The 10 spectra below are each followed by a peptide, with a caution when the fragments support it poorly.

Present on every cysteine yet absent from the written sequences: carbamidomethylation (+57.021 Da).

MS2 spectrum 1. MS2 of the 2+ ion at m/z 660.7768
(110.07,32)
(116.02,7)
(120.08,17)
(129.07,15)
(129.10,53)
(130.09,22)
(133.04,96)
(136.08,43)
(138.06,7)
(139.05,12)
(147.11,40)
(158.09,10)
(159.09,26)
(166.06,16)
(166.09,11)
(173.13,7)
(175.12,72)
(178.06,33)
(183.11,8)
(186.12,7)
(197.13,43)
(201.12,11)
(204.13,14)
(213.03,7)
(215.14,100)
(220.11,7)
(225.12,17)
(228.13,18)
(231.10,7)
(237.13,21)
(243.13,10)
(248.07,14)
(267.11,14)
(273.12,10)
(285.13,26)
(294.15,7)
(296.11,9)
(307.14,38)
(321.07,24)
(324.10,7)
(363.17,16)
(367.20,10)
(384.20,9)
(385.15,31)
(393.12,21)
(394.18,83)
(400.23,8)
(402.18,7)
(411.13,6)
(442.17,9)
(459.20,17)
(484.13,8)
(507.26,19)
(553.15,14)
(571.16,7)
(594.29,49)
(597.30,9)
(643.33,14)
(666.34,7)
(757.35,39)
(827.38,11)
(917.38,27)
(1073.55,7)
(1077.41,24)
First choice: not identified

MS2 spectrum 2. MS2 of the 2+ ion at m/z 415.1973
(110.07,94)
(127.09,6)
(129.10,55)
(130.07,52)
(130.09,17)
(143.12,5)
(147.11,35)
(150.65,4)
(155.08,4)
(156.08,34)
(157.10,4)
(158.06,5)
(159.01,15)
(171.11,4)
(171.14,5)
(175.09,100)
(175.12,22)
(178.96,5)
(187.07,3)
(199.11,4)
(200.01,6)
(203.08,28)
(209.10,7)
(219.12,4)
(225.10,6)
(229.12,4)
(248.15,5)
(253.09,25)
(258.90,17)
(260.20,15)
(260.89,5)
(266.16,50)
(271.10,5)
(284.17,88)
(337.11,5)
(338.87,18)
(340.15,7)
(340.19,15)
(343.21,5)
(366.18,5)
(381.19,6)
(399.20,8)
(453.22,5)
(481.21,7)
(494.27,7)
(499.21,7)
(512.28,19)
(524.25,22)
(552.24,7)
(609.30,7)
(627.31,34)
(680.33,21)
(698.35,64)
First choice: MADIDHK
Confidence in the match: near certain, 98%
Error: +0.1 ppm; Cleavages seen: 6 of 6
What each peak is: 175.09 -> a2, 110.07 -> imm(H), 284.17 -> y2, 698.35 -> y6, 129.10 -> y1-H2O, 266.16 -> y2-H2O, 147.11 -> y1, 627.31 -> y5, 203.08 -> b2, 253.09 -> internal-DH, 680.33 -> y6-H2O, 512.28 -> y4, 130.09 -> y1-NH3, 399.20 -> y3, 481.21 -> internal-DIDH, 494.27 -> y4-H2O, 609.30 -> y5-H2O, 225.10 -> internal-DH-CO, 381.19 -> y3-H2O, 366.18 -> internal-IDH, 229.12 -> internal-DI, 187.07 -> internal-AD

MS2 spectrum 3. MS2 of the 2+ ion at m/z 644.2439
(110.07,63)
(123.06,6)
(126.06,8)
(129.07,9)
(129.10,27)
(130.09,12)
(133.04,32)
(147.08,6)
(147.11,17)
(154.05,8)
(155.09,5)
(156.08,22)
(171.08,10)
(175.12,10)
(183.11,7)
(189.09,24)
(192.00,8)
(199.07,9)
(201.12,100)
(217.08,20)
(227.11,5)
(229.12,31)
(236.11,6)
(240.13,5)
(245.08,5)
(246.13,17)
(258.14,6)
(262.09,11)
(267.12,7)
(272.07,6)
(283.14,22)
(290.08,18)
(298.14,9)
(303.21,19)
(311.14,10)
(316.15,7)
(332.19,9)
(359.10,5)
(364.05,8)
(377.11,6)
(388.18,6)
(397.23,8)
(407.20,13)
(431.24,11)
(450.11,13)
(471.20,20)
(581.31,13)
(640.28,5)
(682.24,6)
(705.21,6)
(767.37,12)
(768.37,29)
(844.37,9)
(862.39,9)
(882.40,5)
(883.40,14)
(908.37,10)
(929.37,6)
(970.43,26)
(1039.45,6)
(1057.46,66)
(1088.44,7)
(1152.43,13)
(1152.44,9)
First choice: unassigned

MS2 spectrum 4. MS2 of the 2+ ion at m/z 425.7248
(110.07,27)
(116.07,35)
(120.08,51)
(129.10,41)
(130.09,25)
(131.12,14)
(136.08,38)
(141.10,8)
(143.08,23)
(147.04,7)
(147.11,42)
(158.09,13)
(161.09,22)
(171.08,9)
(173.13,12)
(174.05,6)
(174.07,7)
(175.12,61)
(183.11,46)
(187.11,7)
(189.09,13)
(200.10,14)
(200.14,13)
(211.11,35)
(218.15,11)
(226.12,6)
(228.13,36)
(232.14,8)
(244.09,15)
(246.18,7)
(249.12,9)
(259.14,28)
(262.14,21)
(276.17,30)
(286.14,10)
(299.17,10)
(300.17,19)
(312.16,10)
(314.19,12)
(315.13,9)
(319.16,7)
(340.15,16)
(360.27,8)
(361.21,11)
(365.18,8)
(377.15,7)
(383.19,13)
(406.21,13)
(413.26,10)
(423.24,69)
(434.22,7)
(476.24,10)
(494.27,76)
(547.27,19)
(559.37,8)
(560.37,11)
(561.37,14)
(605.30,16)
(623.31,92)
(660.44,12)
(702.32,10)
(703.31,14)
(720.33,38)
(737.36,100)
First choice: LNEAFTR
Confidence in the match: near certain, 98%
Error: +0.7 ppm; Cleavages seen: 6 of 6
What each peak is: 737.36 -> y6, 623.31 -> y5, 494.27 -> y4, 423.24 -> y3, 175.12 -> y1, 120.08 -> imm(F), 720.33 -> y6-NH3, 228.13 -> b2, 211.11 -> b2-NH3, 276.17 -> y2, 259.14 -> y2-NH3, 340.15 -> b3-NH3, 605.30 -> y5-H2O, 244.09 -> internal-NE, 406.21 -> y3-NH3, 158.09 -> y1-NH3, 200.14 -> a2, 249.12 -> internal-FT, 315.13 -> internal-NEA

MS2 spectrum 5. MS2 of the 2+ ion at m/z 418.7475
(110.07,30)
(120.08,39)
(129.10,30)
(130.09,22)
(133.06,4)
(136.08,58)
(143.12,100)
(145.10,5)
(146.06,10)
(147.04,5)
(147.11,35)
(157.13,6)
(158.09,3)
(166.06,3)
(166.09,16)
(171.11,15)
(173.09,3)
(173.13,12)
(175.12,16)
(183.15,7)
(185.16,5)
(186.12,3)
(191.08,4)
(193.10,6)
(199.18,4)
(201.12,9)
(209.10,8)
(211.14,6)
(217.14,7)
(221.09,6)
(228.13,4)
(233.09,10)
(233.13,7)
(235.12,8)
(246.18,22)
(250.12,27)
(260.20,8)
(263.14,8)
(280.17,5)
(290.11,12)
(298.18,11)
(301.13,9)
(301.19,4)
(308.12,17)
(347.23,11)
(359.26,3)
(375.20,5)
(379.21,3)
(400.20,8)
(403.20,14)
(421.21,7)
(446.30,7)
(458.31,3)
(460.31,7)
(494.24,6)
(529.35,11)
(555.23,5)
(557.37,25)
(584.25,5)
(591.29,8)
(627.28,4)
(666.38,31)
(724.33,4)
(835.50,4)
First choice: GLGYSIVK
Confidence in the match: very likely, 85%
Error: +0.1 ppm; Cleavages seen: 6 of 7
What each peak is: 143.12 -> a2, 136.08 -> imm(Y), 147.11 -> y1, 666.38 -> y6, 129.10 -> y1-H2O, 130.09 -> y1-NH3, 246.18 -> y2, 308.12 -> internal-GYS, 171.11 -> b2, 290.11 -> internal-GYS-H2O, 421.21 -> internal-LGYS, 446.30 -> y4, 228.13 -> b3, 359.26 -> y3

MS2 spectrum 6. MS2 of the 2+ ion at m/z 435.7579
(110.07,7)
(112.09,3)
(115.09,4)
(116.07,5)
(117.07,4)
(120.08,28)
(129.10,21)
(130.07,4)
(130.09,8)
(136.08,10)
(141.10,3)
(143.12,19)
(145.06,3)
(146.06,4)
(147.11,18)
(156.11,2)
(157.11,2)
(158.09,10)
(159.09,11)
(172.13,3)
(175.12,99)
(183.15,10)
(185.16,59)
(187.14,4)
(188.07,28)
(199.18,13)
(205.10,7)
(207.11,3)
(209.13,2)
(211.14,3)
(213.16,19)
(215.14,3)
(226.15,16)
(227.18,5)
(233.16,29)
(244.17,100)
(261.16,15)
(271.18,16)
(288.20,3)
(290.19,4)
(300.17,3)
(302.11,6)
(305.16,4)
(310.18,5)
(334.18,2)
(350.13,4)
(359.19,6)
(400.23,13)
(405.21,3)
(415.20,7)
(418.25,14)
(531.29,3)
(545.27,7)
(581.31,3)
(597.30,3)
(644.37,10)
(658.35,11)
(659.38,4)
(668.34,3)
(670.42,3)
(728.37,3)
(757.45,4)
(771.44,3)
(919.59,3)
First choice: VIIWDPK
Confidence in the match: very likely, 95%
Error: +0.2 ppm; Cleavages seen: 6 of 6
What each peak is: 244.17 -> y2, 185.16 -> a2, 129.10 -> y1-H2O, 213.16 -> b2, 147.11 -> y1, 226.15 -> y2-H2O, 658.35 -> y5, 159.09 -> imm(W), 130.09 -> y1-NH3, 545.27 -> y4, 415.20 -> internal-IWD, 359.19 -> y3, 771.44 -> y6

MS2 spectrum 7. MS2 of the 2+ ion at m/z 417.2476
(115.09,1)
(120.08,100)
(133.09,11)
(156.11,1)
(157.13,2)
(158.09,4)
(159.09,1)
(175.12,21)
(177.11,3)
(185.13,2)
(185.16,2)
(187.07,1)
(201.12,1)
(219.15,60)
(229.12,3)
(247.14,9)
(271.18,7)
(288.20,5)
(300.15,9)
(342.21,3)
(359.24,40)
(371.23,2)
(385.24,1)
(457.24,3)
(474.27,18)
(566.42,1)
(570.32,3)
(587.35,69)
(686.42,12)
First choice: FVLDALR
Confidence in the match: very likely, 95%
Error: -0.0 ppm; Cleavages seen: 6 of 6
What each peak is: 120.08 -> imm(F), 587.35 -> y5, 219.15 -> a2, 359.24 -> y3, 175.12 -> y1, 474.27 -> y4, 686.42 -> y6, 300.15 -> internal-LDA, 247.14 -> b2, 271.18 -> y2-NH3, 288.20 -> y2, 158.09 -> y1-NH3, 229.12 -> internal-LD, 570.32 -> y5-NH3, 457.24 -> b4-H2O, 185.13 -> internal-AL, 157.13 -> internal-AL-CO, 187.07 -> internal-DA, 201.12 -> internal-LD-CO

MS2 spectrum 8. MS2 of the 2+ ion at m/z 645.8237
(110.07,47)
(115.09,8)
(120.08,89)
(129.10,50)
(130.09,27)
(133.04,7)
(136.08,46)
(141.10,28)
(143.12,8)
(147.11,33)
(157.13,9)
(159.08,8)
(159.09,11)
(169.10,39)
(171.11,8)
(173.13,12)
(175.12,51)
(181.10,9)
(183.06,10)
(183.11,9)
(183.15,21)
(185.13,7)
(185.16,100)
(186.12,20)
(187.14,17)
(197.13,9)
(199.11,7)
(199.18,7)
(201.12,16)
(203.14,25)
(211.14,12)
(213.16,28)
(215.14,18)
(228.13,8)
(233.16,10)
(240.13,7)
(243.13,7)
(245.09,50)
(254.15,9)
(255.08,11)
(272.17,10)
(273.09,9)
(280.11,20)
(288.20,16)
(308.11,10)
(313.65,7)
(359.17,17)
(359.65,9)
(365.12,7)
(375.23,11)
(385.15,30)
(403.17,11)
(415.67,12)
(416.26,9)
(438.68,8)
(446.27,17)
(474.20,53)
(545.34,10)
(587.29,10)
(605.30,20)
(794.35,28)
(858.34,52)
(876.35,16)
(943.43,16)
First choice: no reliable match

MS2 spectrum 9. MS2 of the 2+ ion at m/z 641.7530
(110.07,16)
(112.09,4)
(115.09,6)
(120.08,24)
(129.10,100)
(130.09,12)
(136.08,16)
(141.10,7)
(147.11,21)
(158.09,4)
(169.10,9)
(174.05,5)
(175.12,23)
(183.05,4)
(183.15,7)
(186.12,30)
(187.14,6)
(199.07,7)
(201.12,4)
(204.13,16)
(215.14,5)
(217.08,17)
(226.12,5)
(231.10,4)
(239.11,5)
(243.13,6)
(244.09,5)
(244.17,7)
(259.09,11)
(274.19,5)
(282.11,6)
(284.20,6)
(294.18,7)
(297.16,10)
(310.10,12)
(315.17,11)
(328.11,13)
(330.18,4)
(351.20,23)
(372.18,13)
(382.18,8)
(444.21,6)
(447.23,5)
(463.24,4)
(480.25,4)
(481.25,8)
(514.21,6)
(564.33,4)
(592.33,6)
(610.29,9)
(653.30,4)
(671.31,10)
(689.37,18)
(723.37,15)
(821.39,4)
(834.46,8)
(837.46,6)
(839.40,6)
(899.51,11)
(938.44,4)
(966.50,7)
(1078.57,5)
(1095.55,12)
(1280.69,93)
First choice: none found

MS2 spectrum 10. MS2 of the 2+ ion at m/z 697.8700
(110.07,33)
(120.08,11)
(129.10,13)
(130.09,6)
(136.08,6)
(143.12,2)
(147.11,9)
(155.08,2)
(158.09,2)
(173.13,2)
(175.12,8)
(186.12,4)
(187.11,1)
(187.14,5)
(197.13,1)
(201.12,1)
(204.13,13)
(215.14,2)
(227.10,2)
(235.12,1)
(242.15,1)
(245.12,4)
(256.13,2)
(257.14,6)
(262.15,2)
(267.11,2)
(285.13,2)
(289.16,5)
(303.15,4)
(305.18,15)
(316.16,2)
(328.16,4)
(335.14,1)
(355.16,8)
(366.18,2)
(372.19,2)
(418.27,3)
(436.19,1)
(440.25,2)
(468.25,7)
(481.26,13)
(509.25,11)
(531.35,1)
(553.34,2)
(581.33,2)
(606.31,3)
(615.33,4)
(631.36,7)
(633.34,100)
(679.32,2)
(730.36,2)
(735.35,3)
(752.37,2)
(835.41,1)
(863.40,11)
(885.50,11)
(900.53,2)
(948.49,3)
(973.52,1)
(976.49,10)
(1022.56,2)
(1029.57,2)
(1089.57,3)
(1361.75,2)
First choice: none found

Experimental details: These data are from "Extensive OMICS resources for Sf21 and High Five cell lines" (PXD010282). The study covers Spodoptera frugiperda and Trichoplusia ni. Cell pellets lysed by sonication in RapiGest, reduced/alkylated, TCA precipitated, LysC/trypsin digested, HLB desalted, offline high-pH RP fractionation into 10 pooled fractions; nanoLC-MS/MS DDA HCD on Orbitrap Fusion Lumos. The peptides result from digestion with trypsin. These are deconvoluted peaks, so an ion of higher charge, the precursor included, can appear at its 1+ m/z.